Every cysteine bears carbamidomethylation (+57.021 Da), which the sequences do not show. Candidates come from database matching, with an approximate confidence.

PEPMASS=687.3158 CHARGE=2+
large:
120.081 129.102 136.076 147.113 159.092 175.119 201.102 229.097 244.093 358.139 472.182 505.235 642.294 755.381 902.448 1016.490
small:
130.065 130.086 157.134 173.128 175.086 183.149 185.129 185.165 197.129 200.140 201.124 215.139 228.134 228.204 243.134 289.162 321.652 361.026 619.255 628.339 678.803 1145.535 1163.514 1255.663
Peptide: (+42.01)-WENFIHSENR
Posterior probability: 90%
Molecular formula: C61H84N18O19; Theoretical neutral mass: 1372.6160 Da; Share of listed intensity explained: 63%; Cleavages seen: 8 of 9; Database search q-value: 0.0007; Species: Homo sapiens; Measured neutral mass: 1372.617 Da
Fragment ions: 175.119 y1 | 289.162 y2 | 505.235 y4 | 642.294 y5 | 321.652 y5++ | 755.381 y6 | 902.448 y7 | 1016.490 y8 | 1145.535 y9 | 229.097 b1 | 358.139 b2 | 472.182 b3 | 619.255 b4 | 201.102 a1 | 678.803 p-NH3++ | 244.093 int(EN) | 120.081 immonium F | 159.092 immonium W

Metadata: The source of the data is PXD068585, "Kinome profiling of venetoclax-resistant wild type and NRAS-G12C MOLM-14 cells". Sampled organism(s): Homo sapiens. Sample conditions: strain: MOLM-14; material: cells; genotype: NRAS G12C; extract: multiplexed kinase inhibitor bead enrichment. The digesting enzyme was trypsin. Fragment spectra were generated by HCD and measured on Q Exactive HF.